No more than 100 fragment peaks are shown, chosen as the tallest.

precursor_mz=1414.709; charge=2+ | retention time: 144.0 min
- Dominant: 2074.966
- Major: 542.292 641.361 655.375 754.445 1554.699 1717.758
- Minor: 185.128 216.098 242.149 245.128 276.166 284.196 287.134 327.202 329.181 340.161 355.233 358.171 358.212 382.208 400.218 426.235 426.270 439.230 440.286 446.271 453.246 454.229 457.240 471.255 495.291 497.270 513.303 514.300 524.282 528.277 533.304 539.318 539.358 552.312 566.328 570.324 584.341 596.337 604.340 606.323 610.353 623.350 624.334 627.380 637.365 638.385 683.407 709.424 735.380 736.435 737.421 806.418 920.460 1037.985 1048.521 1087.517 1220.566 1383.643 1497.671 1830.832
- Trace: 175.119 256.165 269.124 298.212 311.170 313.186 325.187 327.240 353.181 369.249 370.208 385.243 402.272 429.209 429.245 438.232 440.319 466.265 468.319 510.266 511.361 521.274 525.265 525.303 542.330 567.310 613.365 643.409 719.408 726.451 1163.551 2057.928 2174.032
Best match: LAISQAAVPFIYGNYGDQNAMASGITR
Confidence: very high, 99%
Runners-up: n/a
Explained intensity: 55%
Measured neutral mass: 2827.403 Da
Order not fixed by the main ion series: L1-A2, P9-F10, G24-I25
Peaks accounted for:
175.119	y1
185.128	b2
216.098	int(SQ)
242.149	int(AAV)
245.128	int(PF)
269.124	int(SQA-H2O)
276.166	y2
287.134	int(SQA)
298.212	b3
311.170	int(ISQ-H2O)
329.181	int(ISQ)
358.171	int(SQAA)
358.212	int(PFI)
370.208	int(QAAV)
385.243	b4
400.218	int(AISQ)
429.245	y4-NH3
446.271	y4
495.291	b5-H2O
513.303	b5
521.274	int(PFIY)
533.304	y5
566.328	b6-H2O
567.310	b6-NH3
584.341	b6
604.340	y6
627.380	a7
637.365	b7-H2O
655.375	b7
726.451	a8
735.380	y7
736.435	b8-H2O
737.421	b8-NH3
754.445	b8
806.418	y8
920.460	y9
1037.985	y19^2
1048.521	y10
1087.517	y20^2
1163.551	y11
1220.566	y12
1383.643	y13
1497.671	y14
1554.699	y15
1717.758	y16
1830.832	y17
2057.928	y19-NH3
2074.966	y19
2174.032	y20

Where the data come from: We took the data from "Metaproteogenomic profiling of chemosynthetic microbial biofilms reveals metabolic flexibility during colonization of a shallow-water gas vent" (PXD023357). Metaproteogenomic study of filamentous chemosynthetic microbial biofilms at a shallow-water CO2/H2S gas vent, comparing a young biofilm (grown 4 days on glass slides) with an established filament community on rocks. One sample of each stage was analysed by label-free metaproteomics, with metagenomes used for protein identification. Recorded for this sample: organism: microbial mat metagenome (Epsilon- and Gammaproteobacteria); material: filamentous microbial biofilm; setting: shallow-water marine gas vent, about 3 m depth; extract: total protein, Laemmli buffer and urea, in-gel trypsin digest; method: label-free nanoLC-MS/MS, C18, Q Exactive HF, data-dependent acquisition. Protease: trypsin.